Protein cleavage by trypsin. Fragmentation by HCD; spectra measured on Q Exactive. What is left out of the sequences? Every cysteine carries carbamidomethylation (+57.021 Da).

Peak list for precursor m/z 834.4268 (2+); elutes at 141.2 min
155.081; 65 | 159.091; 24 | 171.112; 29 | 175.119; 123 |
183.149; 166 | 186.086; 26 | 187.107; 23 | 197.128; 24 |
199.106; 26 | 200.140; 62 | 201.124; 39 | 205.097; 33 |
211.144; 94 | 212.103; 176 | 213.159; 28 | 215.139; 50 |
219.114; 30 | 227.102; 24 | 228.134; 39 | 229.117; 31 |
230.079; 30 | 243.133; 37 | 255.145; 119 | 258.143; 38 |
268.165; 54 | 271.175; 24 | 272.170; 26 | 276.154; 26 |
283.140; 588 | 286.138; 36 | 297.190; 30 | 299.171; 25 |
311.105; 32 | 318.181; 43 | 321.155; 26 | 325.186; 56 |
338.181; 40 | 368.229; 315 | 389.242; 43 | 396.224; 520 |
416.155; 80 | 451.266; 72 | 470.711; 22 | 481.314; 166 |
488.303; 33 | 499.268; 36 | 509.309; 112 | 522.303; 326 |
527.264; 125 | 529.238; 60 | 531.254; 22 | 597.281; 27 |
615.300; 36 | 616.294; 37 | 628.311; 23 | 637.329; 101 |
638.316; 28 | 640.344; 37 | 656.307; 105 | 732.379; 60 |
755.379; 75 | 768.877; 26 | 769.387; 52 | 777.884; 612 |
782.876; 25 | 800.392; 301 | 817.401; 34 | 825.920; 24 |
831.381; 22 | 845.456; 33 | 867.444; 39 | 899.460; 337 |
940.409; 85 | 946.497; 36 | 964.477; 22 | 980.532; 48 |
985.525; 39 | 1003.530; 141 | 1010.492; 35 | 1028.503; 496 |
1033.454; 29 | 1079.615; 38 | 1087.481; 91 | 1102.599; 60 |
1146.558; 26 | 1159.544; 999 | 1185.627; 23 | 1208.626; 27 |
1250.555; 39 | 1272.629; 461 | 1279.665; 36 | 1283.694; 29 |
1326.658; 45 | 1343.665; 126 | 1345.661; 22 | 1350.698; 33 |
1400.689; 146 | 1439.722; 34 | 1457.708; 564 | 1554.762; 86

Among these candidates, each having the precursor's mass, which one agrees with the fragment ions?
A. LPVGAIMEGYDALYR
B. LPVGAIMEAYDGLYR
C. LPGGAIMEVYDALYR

The answer is C.

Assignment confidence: 0.99
Fragment assignments: y1 175.119, y2 338.181, y3 451.266, y4 522.303, y5 637.329, y6 800.392, y7 899.460, y8 1028.503, y9 1159.544, y10 1272.629, y11 1343.665, y12 1400.689, y13 1457.708, y14 1554.762, y14 2+ 777.884, b2 211.144, b3 268.165, b4 325.186, b5 396.224, b6 509.309, b7 640.344, b8 769.387, b11 1146.558, y2-NH3 321.155, y8-H2O 1010.492, y10-NH3 2+ 628.311, y14-H2O 2+ 768.877, a2 183.149, a4 297.190, a5 368.229, a6 481.314, p-NH3 2+ 825.920, int PG 155.081, int GGA 186.086, int EV-CO 201.124, int PGG 212.103, int EV 229.117, int PGGA 283.140, int GGAI 299.171, int PGGAIM 527.264